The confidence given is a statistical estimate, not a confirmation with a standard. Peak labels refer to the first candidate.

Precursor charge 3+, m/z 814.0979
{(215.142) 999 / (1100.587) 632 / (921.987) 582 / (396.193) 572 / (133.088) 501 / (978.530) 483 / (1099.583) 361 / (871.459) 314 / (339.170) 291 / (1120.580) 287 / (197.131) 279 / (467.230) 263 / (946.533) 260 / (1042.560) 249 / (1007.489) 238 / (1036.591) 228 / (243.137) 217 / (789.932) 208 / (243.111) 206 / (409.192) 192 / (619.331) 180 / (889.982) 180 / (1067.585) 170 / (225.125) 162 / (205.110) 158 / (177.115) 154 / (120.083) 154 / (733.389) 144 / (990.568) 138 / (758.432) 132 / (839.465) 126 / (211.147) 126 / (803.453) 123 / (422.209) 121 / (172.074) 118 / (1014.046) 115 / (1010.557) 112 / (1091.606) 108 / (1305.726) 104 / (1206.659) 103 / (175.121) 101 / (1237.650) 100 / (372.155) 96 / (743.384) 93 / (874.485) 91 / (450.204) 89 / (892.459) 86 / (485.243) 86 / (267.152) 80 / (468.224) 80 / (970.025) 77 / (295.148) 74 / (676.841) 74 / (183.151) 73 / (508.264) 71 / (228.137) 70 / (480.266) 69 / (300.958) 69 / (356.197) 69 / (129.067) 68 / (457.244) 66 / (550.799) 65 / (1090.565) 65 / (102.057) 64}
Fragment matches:
- y1, 175.12
- y7, 803.45
- y8, 874.49
- y10, 1100.59
- y10²⁺, 550.80
- y11, 1237.65
- y11²⁺, 619.33
- y12²⁺, 676.84
- y13²⁺, 733.39
- y14²⁺, 789.93
- y15²⁺, 871.46
- y16²⁺, 921.99
- y17²⁺, 978.53
- y18²⁺, 1014.05
- y19²⁺, 1042.56
- y20²⁺, 1099.58
- b2, 243.14
- b5, 485.24
- y10-CH4SO, 1036.59
- y15-CH4SO²⁺, 839.47
- y16-CH4SO²⁺, 889.98
- y17-CH4SO²⁺, 946.53
- y17-NH3²⁺, 970.03
- y19-CH4SO²⁺, 1010.56
- y20-CH4SO²⁺, 1067.59
- y20-H2O²⁺, 1090.57
- b2-H2O, 225.13
- b3-H2O, 339.17
- b4-H2O, 396.19
- b5-H2O, 467.23
- a1, 102.06
- a2, 215.14
- a5, 457.24
- int(GA), 129.07
- int(NG), 172.07
- int(PL-CO), 183.15
- int(PL), 211.15
- int(IN), 228.14
- int(NGA), 243.11
- int(INGA), 356.20
Plausible peptides:
  EINGALTYLLDHPEAPLSALM(ox)R [99%]
Modified residues: oxidation on M21
Molecular formula: C108H174N28O34S
Theoretical neutral mass: 2439.2468 Da
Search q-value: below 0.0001
Precursor neutral mass: 2439.272 Da

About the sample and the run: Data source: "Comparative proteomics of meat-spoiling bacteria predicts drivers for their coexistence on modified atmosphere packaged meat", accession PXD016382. Conditions of this sample: material: bacterial cells; medium: meat simulation medium; time: exponential growth phase. The enzyme used for digestion was trypsin. Instrument used: Q Exactive HF-X. Fragmentation used: HCD.